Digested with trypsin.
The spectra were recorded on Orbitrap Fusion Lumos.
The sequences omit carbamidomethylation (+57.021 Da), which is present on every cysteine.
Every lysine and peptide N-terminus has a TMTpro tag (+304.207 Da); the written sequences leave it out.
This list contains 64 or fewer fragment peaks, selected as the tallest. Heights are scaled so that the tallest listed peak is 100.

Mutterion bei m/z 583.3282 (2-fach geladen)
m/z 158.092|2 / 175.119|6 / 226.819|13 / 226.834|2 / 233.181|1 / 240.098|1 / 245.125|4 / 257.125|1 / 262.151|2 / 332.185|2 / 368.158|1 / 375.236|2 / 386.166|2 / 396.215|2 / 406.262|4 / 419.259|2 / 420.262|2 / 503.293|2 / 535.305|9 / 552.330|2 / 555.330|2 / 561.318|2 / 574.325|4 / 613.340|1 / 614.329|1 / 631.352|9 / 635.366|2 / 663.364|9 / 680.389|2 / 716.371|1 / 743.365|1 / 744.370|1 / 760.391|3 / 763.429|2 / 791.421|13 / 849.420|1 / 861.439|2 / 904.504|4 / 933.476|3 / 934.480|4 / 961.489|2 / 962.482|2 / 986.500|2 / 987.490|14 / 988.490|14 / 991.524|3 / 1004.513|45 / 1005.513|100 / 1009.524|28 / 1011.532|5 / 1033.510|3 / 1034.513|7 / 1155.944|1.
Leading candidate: TEQQISR 0.99
Calculated mass: 1164.6423 Da
Error: -0.4 ppm
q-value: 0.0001
Stretches of unproven order: none
Interpreted peaks:
- 175.119: y1
- 262.151: y2
- 375.236: y3
- 503.293: y4
- 631.352: y5
- 760.391: y6
- 406.262: b1
- 535.305: b2
- 663.364: b3
- 791.421: b4
- 904.504: b5
- 158.092: y1-NH3
- 245.125: y2-NH3
- 613.340: y5-H2O
- 614.329: y5-NH3
- 743.365: y6-NH3
- 635.366: a3
- 763.429: a4
- 574.325: p-H2O++
- 368.158: internal EQQ-H2O
- 386.166: internal EQQ